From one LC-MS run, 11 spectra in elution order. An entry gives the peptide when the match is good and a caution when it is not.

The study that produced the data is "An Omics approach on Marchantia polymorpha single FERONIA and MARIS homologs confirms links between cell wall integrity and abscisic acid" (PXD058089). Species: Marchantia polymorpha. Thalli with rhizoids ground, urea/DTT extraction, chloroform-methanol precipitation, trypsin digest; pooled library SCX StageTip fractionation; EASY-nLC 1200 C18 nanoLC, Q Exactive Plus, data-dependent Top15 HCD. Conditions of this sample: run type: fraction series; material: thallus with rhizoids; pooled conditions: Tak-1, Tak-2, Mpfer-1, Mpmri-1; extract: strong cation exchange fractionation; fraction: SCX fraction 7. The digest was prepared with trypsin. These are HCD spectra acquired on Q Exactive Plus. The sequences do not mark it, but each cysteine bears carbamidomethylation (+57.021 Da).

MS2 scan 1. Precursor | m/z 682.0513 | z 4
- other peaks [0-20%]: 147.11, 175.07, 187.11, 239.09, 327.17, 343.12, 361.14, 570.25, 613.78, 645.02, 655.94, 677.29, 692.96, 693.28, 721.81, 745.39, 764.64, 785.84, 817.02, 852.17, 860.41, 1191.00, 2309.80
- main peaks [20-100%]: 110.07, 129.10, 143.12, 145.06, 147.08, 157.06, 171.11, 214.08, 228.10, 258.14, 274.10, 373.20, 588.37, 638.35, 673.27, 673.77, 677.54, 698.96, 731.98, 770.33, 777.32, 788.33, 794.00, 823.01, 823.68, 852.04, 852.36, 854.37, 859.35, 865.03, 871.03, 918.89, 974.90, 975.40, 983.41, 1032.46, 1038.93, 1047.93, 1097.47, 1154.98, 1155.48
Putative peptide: LGSSADVEEEHQSEGHGDDGREQQK isolated at M+1
Probability correct: 0.99
Alternative assignments: nothing close
Elemental formula: C107H166N36O48
Share of listed intensity explained: 68%
Cleavages seen: 16 of 24
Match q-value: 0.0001
Residues the ladder does not order: S13-E14, G15-D18, G20-Q24
Peak assignments: 171.11: b2; 871.03: y24^3+; 770.33: y20^3+; 1047.93: y18^2+; 823.01: y22^3+; 983.41: y17^2+; 794.00: y21^3+; 1155.48: y20^2+ M+1; 731.98: y19^3+; 854.37: y15^2+; 129.10: y1-18; 698.96: y18^3+; 975.40: y17-17^2+ M+1; 918.89: y16^2+; 677.54: p-17^4+; 274.10: int(SAD); 1097.47: y19^2+; 258.14: b3; 143.12: a2; 373.20: y6^2+; 1038.93: y18-18^2+; 147.08: int(SS-28); 777.32: y14-17^2+; 1154.98: y20^2+; 974.90: y17-17^2+; 145.06: int(GS); 157.06: int(SS-18); 110.07: H immonium; 721.81: y13^2+; 677.29: p-18^4+; 613.78: y11^2+; 327.17: b4-18; 655.94: y17^3+; 147.11: y1; 745.39: y6; 175.07: int(SS); 860.41: y7; 785.84: y14^2+

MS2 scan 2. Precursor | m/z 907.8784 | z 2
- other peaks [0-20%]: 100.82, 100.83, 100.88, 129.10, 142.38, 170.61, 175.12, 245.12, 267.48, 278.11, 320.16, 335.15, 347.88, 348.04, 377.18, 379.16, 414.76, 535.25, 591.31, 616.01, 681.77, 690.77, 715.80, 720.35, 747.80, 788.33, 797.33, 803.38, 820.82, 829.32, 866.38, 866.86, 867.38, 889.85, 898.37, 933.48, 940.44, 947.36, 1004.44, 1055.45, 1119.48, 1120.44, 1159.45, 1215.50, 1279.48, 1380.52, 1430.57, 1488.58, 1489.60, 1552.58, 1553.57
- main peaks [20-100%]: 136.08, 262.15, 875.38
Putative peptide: GVYNTCDHM(ox)ETLDSR isolated at M+1
Probability correct: 0.99
Alternative assignments: nothing close
Elemental formula: C72H112N22O29S2
Share of listed intensity explained: 79%
Cleavages seen: 12 of 14
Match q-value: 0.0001
Residues the ladder does not order: G1-V2, T11-L12
Peak assignments: 262.15: y2; 875.38: p-64^2+; 136.08: Y immonium; 867.38: y7; 829.32: y13^2+; 898.37: p-18^2+; 591.31: y5; 690.77: y11^2+; 720.35: y6; 747.80: y12^2+; 797.33: y13-64^2+; 940.44: y8-64; 175.12: y1; 377.18: y3; 278.11: int(YN); 129.10: a2; 1553.57: b13 M+1; 947.36: b8; 1552.58: b13; 1119.48: y9; 820.82: y13-17^2+; 1279.48: y10; 1004.44: y8; 715.80: y12-64^2+; 1380.52: y11; 1215.50: y10-64; 803.38: y7-64; 320.16: b3; 535.25: b5; 681.77: y11-18^2+; 245.12: y2-17

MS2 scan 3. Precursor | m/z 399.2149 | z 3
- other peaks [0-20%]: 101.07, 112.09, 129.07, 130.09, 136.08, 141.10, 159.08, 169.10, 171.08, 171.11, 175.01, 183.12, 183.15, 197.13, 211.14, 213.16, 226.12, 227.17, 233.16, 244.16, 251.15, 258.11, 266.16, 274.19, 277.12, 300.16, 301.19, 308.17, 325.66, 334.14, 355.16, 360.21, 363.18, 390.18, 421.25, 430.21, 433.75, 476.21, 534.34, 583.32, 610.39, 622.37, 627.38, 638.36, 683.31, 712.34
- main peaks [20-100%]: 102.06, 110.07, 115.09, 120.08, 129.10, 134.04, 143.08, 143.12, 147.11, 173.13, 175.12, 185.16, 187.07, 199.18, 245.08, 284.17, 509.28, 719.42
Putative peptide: AAGEFPLPQHK isolated at M+1
Probability correct: 0.99
Alternative assignments: nothing close
Elemental formula: C55H83N15O15
Share of listed intensity explained: 43%
Cleavages seen: 7 of 10
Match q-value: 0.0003
Residues the ladder does not order: G3-E4, P8-Q9
Peak assignments: 120.08: F immonium; 509.28: y4; 115.09: a2; 129.10: y1-18; 719.42: y6; 147.11: y1; 284.17: y2; 102.06: E immonium; 143.08: b2; 110.07: H immonium; 360.21: y6^2+; 130.09: y1-17; 258.11: int(AGE); 266.16: y2-18; 363.18: int(PQH); 101.07: Q immonium; 622.37: y5; 433.75: y7^2+; 476.21: b5; 334.14: int(GEF)

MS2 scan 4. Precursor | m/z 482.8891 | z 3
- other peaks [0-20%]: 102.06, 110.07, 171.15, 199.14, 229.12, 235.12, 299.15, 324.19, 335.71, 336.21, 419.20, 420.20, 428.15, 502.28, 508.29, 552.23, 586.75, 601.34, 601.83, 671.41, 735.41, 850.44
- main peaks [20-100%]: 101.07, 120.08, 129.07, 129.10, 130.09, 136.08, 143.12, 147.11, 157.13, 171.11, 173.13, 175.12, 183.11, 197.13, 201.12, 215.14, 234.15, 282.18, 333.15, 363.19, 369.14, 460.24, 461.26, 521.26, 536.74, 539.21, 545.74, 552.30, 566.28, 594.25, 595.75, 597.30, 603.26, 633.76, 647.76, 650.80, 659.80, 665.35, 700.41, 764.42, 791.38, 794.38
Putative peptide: GALDGGLDIPHSEK, carrying a calcium ion in place of two protons (+37.947 Da) at an undetermined site
Probability correct: 0.40
Alternative assignments: nothing close
Peak assignments: 101.07: a2; 129.10: y1-18; 603.26: y11^2+; 545.74: y10^2+; 659.80: y12^2+; 597.30: y5; 129.07: b2; 147.11: y1; 594.25: y11-18^2+; 130.09: y1-17; 650.80: y12-18^2+; 363.19: y3; 536.74: y10-18^2+; 102.06: E immonium; 110.07: H immonium; 299.15: y5^2+

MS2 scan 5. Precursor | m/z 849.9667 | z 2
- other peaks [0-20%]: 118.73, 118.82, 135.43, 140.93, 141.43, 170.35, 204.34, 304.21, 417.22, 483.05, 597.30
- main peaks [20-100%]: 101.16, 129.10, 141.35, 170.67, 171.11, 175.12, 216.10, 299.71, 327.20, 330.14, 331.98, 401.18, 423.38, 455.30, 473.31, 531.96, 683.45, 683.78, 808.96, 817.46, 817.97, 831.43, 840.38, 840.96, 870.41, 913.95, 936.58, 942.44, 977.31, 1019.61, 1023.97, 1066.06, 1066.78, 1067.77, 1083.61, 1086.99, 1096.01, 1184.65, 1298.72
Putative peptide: NTNALTM(ox)GPVPLPTKK isolated at M+1
Probability correct: 0.99
Alternative assignments: nothing close
Elemental formula: C74H128N20O23S
Share of listed intensity explained: 44%
Cleavages seen: 8 of 15
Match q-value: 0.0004
Residues the ladder does not order: N1-T2, G8-V10, P11-L12, P13-K16
Peak assignments: 401.18: b4; 473.31: y4; 683.45: y6; 216.10: b2; 1184.65: y11; 936.58: y9; 840.96: p-17^2+; 327.20: int(PTK); 129.10: y1-18; 1083.61: y10; 330.14: b3; 455.30: y4-18; 597.30: b6-18

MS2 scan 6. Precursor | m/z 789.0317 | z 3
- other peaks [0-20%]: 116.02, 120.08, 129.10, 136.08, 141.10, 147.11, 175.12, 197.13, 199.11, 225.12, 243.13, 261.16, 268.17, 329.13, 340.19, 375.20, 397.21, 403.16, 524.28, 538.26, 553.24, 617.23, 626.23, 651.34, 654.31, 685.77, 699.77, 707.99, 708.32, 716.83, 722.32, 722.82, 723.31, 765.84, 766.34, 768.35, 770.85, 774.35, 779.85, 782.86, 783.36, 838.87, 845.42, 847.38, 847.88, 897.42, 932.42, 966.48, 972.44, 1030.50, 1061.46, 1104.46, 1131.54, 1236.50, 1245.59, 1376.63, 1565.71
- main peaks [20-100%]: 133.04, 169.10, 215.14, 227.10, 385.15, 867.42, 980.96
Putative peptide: ELCPAVESTMNTGQGHIYNNK isolated at M+2
Probability correct: 0.99
Alternative assignments: nothing close
Elemental formula: C98H155N29O35S2
Share of listed intensity explained: 59%
Cleavages seen: 15 of 20
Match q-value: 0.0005
Residues the ladder does not order: E1-L2, A5-V6, S8-T9, G13-Q14, G15-H16
Peak assignments: 133.04: C(cam) immonium; 215.14: a2; 385.15: b3-18; 980.96: y18^2+; 847.88: y15^2+ M+1; 538.26: y4; 403.16: b3; 329.13: int(CPA); 268.17: int(PAV); 847.38: y15^2+; 397.21: int(PAVE); 243.13: b2; 783.36: y14^2+ M+1; 1030.50: y9; 129.10: y1-18; 654.31: y18^3+; 225.12: b2-18; 845.42: y7; 1245.59: y11; 147.11: y1; 375.20: y3; 972.44: y18-17^2+; 774.35: y14-17^2+; 838.87: y15-17^2+; 261.16: y2; 1131.54: y10; 553.24: b5-18; 782.86: y14^2+; 651.34: y5; 932.42: y17^2+; 1376.63: y12; 136.08: Y immonium

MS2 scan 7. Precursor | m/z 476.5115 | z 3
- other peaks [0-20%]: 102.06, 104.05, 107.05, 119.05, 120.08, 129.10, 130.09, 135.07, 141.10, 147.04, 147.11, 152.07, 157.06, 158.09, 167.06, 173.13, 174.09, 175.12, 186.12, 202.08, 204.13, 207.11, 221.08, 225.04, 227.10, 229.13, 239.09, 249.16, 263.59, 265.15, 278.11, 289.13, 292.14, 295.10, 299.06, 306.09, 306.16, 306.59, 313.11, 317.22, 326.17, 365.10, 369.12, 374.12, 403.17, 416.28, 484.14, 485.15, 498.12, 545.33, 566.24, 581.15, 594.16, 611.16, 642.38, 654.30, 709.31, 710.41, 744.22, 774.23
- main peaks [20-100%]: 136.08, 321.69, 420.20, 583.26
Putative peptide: NSLENYAYNMR with an iron(III) ion in place of three protons (+52.911 Da) (unlocalised)
Probability correct: 0.90
Alternative assignments: nothing close
Peak assignments: 136.08: Y immonium; 583.26: y4; 420.20: y3; 611.16: b5; 175.12: y1; 654.30: y5; 306.16: y2; 403.17: y3-17; 774.23: b6; 566.24: y4-17; 278.11: int(NY); 289.13: y2-17; 292.14: y4^2+; 158.09: y1-17; 202.08: b2; 104.05: M immonium; 174.09: a2

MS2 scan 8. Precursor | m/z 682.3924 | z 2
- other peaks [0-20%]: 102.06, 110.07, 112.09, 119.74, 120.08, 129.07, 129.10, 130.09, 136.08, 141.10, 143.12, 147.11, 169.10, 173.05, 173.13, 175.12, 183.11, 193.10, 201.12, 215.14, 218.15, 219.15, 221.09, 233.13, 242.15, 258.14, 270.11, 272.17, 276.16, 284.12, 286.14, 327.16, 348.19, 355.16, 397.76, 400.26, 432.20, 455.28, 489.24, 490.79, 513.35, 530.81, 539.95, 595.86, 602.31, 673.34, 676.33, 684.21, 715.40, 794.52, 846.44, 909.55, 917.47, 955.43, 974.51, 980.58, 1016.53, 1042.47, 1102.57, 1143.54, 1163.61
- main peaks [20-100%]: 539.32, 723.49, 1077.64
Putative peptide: DGLPADAPILKPR isolated at M+1
Probability correct: 0.99
Alternative assignments: nothing close
Elemental formula: C61H103N17O18
Share of listed intensity explained: 67%
Cleavages seen: 10 of 12
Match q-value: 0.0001
Residues the ladder does not order: D1-G2, P8-I9
Peak assignments: 539.32: y10^2+; 1077.64: y10; 723.49: y6; 284.12: int(PAD); 794.52: y7; 909.55: y8; 355.16: int(PADA); 272.17: y2; 258.14: a3; 980.58: y9; 175.12: y1; 169.10: int(PA); 286.14: b3; 400.26: y3; 141.10: int(PA-28); 397.76: y7^2+; 513.35: y4; 173.05: b2; 490.79: y9^2+; 530.81: y10-17^2+; 455.28: y8^2+; 595.86: y11^2+; 112.09: R-17 immonium

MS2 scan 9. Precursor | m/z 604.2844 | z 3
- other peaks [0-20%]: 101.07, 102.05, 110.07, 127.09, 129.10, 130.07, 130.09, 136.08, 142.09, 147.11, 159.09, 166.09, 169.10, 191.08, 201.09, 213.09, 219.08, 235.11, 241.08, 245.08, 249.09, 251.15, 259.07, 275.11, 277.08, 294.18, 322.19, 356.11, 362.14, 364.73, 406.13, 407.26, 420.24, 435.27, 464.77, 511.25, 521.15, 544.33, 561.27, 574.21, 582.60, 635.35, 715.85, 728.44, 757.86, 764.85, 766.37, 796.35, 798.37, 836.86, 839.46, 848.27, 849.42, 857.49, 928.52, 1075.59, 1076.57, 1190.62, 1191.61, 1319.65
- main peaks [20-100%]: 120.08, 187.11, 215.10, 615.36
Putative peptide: DVM(ox)EEDFAEIAHIFK isolated at M+1
Probability correct: 0.99
Alternative assignments: nothing close
Elemental formula: C81H120N18O27S
Share of listed intensity explained: 73%
Cleavages seen: 12 of 14
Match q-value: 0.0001
Residues the ladder does not order: D1-V2
Peak assignments: 187.11: a2; 120.08: F immonium; 615.36: y5; 215.10: b2; 857.49: y7; 147.11: y1; 928.52: y8; 728.44: y6; 294.18: y2; 544.33: y4; 277.08: int(M(ox)E); 102.05: E immonium; 129.10: y1-18; 322.19: int(IAH); 362.14: b3; 521.15: int(M(ox)EED); 406.13: int(M(ox)EE); 130.09: y1-17; 407.26: y3; 1190.62: y10; 798.37: y13^2+; 249.09: int(M(ox)E-28); 110.07: H immonium; 1075.59: y9; 464.77: y8^2+; 251.15: int(HI); 364.73: y6^2+; 201.09: int(AE); 420.24: y7-18^2+; 715.85: y12-18^2+; 435.27: int(IAHI); 245.08: int(ED)

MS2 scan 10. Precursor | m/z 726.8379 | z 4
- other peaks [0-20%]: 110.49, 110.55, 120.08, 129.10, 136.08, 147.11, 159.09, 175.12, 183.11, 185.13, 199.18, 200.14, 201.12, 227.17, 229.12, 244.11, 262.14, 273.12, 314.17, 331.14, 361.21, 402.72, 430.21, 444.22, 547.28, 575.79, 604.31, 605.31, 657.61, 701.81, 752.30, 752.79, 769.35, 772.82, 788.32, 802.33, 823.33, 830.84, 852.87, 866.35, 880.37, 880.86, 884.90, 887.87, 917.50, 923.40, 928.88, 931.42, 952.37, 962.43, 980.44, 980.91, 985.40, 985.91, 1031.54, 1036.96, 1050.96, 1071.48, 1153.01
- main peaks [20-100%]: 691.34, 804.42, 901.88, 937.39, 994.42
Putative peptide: LDTNGVYGSTQSENVGAAANILSGWVDK with a calcium ion in place of two protons (+37.947 Da) (unlocalised)
Probability correct: 0.40
Alternative assignments: nothing close
Peak assignments: 691.34: y6; 804.42: y7; 159.09: W immonium; 262.14: y2; 604.31: y5; 229.12: b2; 361.21: y3; 147.11: y1; 331.14: int(SGW); 201.12: a2; 129.10: y1-18; 136.08: Y immonium; 917.50: y8; 1031.54: y9; 547.28: y4; 402.72: y7^2+; 444.22: int(LSGW); 1071.48: y21^2+; 430.21: int(SGWV); 273.12: int(TNG); 884.90: y17^2+; 1153.01: y22^2+

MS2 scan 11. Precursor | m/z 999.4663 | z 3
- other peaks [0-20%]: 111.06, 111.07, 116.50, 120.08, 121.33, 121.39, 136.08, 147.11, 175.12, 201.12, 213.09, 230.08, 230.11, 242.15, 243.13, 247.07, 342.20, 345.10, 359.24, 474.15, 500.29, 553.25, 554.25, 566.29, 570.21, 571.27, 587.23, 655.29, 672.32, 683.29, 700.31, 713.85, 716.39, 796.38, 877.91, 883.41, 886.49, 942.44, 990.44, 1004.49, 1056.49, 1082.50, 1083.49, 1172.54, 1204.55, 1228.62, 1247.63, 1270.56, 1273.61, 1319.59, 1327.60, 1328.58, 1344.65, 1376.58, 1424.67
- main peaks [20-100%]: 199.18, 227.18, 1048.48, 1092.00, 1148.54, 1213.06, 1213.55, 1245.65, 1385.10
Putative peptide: LLDNDELSPDEVNDVRDFVEDYVER isolated at M+1
Probability correct: 0.99
Alternative assignments: nothing close
Elemental formula: C128H195N33O50
Share of listed intensity explained: 70%
Cleavages seen: 14 of 24
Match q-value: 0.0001
Residues the ladder does not order: P9-D10, V12-D14, R16-D17, F18-D21, Y22-E24
Peak assignments: 1048.48: y17^2+; 1092.00: y18^2+; 1148.54: y19^2+; 199.18: a2; 1213.06: y20^2+; 1385.10: y23^2+; 227.18: b2; 1327.60: y10; 713.85: y11^2+; 175.12: y1; 683.29: b6-17; 566.29: y4; 120.08: F immonium; 942.44: y15^2+; 1204.55: y20-17^2+; 136.08: Y immonium; 1270.56: y21^2+; 342.20: b3; 230.08: int(DN); 571.27: b5; 345.10: int(DND); 554.25: b5-17; 1376.58: y23-17^2+; 877.91: y14^2+; 1083.49: y18-17^2+; 700.31: b6; 672.32: a6; 1056.49: y8; 201.12: int(LS); 243.13: int(EL); 883.41: b8-17; 796.38: b7-17; 213.09: int(PD)